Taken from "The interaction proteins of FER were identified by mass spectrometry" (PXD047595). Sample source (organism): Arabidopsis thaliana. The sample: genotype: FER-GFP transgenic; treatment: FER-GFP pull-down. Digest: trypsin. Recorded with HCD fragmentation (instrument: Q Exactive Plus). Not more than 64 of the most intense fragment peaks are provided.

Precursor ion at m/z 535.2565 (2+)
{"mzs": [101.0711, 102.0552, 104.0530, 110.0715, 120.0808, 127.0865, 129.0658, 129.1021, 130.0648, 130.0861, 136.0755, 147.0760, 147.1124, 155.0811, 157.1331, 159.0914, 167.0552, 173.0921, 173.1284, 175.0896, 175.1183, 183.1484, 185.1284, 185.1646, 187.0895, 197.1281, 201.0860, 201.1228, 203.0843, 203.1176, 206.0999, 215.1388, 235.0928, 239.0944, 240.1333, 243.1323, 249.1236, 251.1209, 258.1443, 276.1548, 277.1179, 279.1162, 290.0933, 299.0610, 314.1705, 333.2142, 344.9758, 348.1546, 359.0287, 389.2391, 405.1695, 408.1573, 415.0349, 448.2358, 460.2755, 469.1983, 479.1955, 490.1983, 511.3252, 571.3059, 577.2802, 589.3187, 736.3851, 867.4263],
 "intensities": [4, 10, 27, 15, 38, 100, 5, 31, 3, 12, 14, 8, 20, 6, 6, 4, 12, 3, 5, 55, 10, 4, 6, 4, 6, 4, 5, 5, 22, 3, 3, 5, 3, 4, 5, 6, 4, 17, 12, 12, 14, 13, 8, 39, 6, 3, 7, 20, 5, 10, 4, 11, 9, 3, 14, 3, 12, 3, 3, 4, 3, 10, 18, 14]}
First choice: AMMFEALEK - confident
Modifications: none
Share of listed intensity explained: 48%
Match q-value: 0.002
Neutral mass: 1068.498 Da
Peptide ends: one end was not made by the enzyme
Order not fixed by the main ion series: A1-M2
Peaks accounted for: 102.0552: Imm-E, 104.0530: Imm-M, 120.0808: Imm-F, 129.1021: y1-H2O, 130.0861: y1-NH3, 147.1124: y1, 175.0896: a2, 203.0843: b2, 258.1443: y2-H2O, 276.1548: y2, 314.1705: int EAL, 348.1546: int FEA, 389.2391: y3, 408.1573: int MFE, 460.2755: y4, 479.1955: int MFEA, 571.3059: y5-H2O, 589.3187: y5, 736.3851: y6, 867.4263: y7